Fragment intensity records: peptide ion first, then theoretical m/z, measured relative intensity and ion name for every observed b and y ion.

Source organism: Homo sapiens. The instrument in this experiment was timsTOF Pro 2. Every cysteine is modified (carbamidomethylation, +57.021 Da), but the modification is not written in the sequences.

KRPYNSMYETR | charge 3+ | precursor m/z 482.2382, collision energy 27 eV
	545.3195 <17> (b4)
	568.2726 <100> (y4)
	659.3624 <46> (b5)
	699.3130 <14> (y5)
	746.3944 <36> (b6)
	786.3451 <35> (y6)

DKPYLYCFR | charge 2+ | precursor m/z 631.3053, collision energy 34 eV
	322.1874 <75> (y2)
	482.2180 <57> (y3)
	617.3293 <72> (b5)
	645.2814 <93> (y4)
	758.3654 <100> (y5)
	921.4287 <43> (y6)
	1018.4815 <45> (y7)
	1087.4917 <57> (b8)

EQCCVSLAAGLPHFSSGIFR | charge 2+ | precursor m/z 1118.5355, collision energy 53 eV
	418.1391 <85> (b3)
	579.3250 <91> (y5)
	666.3569 <100> (y6)
	677.2382 <26> (b5)
	764.2702 <86> (b6)
	1047.5370 <74> (y9)
	1189.5341 <84> (b11)
	1217.6426 <93> (y11)
	1359.7168 <24> (y13)
	1472.8009 <64> (y14)

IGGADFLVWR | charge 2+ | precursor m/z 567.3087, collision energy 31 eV
	361.1983 <40> (y2)
	414.1983 <36> (b5)
	460.2667 <38> (y3)
	573.3508 <36> (y4)
	674.3508 <42> (b7)
	720.4191 <28> (y5)
	835.4461 <40> (y6)
	906.4832 <100> (y7)
	963.5047 <69> (y8)
	1020.5261 <82> (y9)

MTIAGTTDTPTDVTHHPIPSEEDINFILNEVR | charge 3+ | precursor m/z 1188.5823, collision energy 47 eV
	346.1795 <88> (b3)
	575.2858 <62> (b6)
	676.3334 <64> (b7)
	837.9203 <100> (y14 2+)
	1232.6633 <46> (y10)
	1336.6694 <75> (y23 2+)
	1444.7067 <58> (y25 2+)
	1679.7694 <68> (b16)

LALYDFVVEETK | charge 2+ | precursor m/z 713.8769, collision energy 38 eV
	298.2125 <67> (b3)
	377.2031 <41> (y3)
	506.2457 <66> (y4)
	576.3028 <46> (b5)
	605.3141 <33> (y5)
	704.3825 <30> (y6)
	723.3712 <24> (b6)
	851.4509 <40> (y7)
	966.4778 <35> (y8)
	1129.5411 <100> (y9)
	1242.6252 <49> (y10)
	1313.6624 <34> (y11)

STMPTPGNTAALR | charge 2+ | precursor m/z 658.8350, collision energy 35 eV
	430.2773 <57> (y4)
	518.2279 <70> (b5)
	702.3893 <51> (y7)
	799.4421 <100> (y8)
	900.4897 <16> (y9)
	997.5425 <40> (y10)
	1128.5830 <45> (y11)

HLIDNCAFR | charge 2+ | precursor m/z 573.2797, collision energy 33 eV
	251.1503 <22> (b2)
	364.2343 <43> (b3)
	479.2613 <27> (b4)
	553.2551 <33> (y4)
	667.2980 <22> (y5)
	753.3348 <23> (b6)
	782.3250 <98> (y6)
	824.3719 <13> (b7)
	895.4091 <100> (y7)
	971.4404 <15> (b8)
	1008.4931 <48> (y8)

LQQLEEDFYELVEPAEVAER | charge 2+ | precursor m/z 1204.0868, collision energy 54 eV
	242.1499 <100> (b2)
	370.2085 <58> (b3)
	375.1987 <60> (y3)
	483.2926 <86> (b4)
	603.3097 <92> (y5)
	612.3351 <80> (b5)
	674.3468 <52> (y6)
	741.3777 <82> (b6)
	771.3995 <49> (y7)
	856.4047 <93> (b7)
	900.4421 <20> (y8)
	999.5106 <51> (y9)
	1003.4731 <58> (b8)
	1112.5946 <38> (y10)
	1166.5364 <33> (b9)
	1295.5790 <54> (b10)
	1666.7959 <36> (y14)

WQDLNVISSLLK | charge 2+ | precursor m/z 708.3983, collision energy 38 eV
	315.1452 <100> (b2)
	547.3450 <66> (y5)
	660.4291 <68> (y6)
	986.6245 <20> (y9)
	1101.6514 <78> (y10)
	1229.7100 <19> (y11)